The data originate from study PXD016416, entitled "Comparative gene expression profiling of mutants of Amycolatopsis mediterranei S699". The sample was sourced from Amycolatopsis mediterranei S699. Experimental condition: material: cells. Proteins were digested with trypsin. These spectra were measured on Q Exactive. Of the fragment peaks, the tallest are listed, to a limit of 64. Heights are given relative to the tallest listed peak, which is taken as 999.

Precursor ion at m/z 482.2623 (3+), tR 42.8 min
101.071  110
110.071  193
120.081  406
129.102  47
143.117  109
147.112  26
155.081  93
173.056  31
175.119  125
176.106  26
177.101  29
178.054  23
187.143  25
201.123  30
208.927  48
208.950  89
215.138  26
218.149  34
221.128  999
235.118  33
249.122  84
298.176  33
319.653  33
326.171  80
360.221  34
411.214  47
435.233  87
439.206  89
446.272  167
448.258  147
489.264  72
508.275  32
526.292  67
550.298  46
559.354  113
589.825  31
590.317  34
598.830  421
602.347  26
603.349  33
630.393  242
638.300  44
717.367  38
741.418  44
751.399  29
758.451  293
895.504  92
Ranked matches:
  TFPGFHQALGTLR	very strong, 99%
Molecular formula: C67H101N19O17; Matched intensity: 77%; Bonds covered: 8 of 12; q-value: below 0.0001; Source protein: 3-phosphoshikimate 1-carboxyvinyltransferase (aroA, A0A9R0P4Z8); Organism: Amycolatopsis mediterranei
Fragment annotation:
y1	175.119
y4	446.272
y5	559.354
y6	630.393
y7	758.451
y8	895.504
y8++	448.258
y10++	550.298
y11++	598.830
b2	249.122
y7-NH3	741.418
y11-H2O++	589.825
y11-NH3++	590.317
a2	221.128
internal-PG	155.081
internal-TL-CO	187.143
internal-TL	215.138
internal-PGFH	439.206
internal-PGFHQA	638.300
Q immonium	101.071
H immonium	110.071
F immonium	120.081